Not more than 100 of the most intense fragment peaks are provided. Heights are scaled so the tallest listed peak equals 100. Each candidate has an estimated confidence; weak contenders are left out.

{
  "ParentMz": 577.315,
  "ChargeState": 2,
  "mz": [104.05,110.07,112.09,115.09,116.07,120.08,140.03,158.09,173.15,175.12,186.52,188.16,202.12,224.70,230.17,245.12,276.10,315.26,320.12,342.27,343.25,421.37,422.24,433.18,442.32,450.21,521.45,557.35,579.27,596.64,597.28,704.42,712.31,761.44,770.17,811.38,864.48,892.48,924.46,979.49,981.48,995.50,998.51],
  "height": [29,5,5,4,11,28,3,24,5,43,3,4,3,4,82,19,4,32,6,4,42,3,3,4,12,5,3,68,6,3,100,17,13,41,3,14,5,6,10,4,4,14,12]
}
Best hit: (tmt)-IVDFGMSR, secure
Elemental formula: C48[13C]4H85N12[15N]O14S | Calculated monoisotopic mass: 1152.6164 Da | Matched intensity: 85% | Backbone bonds with an ion: 7 of 7 | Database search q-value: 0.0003 | Organism: Homo sapiens | Observed mass: 1152.615 Da
Peaks accounted for:
Imm-M: 104.05
Imm-R-NH3: 112.09
Imm-F: 120.08
y1-NH3+: 158.09
y1+: 175.12
tag ion: 230.17
y2-NH3+: 245.12
internal GMS: 276.10
a1+: 315.26
internal DFG: 320.12
b1+: 343.25
y4-NH3+: 433.18
b2+: 442.32
y4+: 450.21
b3+: 557.35
y5-H2O+: 579.27
y5+: 597.28
b4+: 704.42
y6+: 712.31
b5+: 761.44
y7+: 811.38
a6+: 864.48
b6+: 892.48

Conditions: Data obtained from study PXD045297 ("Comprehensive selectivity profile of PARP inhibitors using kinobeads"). Sample organism: Homo sapiens. Sample conditions: material: lysate mix of HEK293, K-562, HepG2 cells and placenta; method: kinobeads pull-down, TMT labelled. For digestion, trypsin was used.